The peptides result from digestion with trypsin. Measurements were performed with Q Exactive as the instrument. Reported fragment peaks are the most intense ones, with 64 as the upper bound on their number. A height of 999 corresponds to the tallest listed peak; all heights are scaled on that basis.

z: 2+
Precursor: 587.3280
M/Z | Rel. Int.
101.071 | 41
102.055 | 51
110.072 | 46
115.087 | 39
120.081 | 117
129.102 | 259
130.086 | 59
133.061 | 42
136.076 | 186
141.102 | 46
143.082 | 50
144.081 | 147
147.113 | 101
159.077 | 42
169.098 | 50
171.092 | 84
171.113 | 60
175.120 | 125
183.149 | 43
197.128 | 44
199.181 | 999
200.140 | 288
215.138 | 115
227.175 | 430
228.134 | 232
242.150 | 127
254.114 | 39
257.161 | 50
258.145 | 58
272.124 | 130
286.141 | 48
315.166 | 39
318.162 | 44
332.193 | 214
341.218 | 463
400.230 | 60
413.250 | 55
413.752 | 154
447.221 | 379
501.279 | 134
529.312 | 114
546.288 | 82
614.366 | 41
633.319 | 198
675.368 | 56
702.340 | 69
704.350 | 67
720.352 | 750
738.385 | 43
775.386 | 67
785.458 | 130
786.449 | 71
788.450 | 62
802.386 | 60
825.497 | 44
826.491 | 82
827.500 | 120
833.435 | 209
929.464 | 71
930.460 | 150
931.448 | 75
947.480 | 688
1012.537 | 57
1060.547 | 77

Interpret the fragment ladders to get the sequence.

Precursor: m/z 587.3280; charge: 2+; neutral mass: 1172.641 Da.

Reading from the C-terminal end, the y series starts at water plus a proton (19.018):
y1 147.113: +128.095 = K
y3 332.193: +185.080 = a gap that may be A + N, or G + Q (this step gives no order)
y4 447.221: +115.028 = tentatively D
y5 546.288: +99.067 = V
y6 633.319: +87.031 = S
y7 720.352: +87.033 = S
y8 833.435: +113.083 = L/I
y9 947.480: +114.045 = N
End of the y ladder to MH+: 226.17 = tentatively L/I + L/I

The b ladder begins at 1.007 (a proton) and is read from the N-terminus:
b2 227.175: +226.168 = tentatively L/I + L/I
b3 341.218: +114.043 = N

From these steps alone: (226.168 Da)NLSSV(115.028 Da)(185.080 Da)K. L stands for leucine or isoleucine, which have the same mass.

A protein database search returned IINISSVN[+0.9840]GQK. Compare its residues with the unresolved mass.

226.168: II, 226.168 by calculation
115.028: N[+0.9840], 115.027 by calculation
185.080: GQ, 185.080 by calculation
The whole peptide comes to 1172.640 Da, against 1172.641 measured.

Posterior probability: 99%
Assigned peaks:
- 147.113: y1
- 332.193: y3
- 447.221: y4
- 546.288: y5
- 633.319: y6
- 720.352: y7
- 833.435: y8
- 947.480: y9
- 227.175: b2
- 341.218: b3
- 129.102: y1-H2O
- 130.086: y1-NH3
- 257.161: y2-H2O
- 258.145: y2-NH3
- 315.166: y3-NH3
- 702.340: y7-H2O
- 929.464: y9-H2O
- 930.460: y9-NH3
- 199.181: a2
- 200.140: int(IN-CO)
- 228.134: int(IN)
- 272.124: int(VN[+0.9840]G)
- 101.071: Imm-Q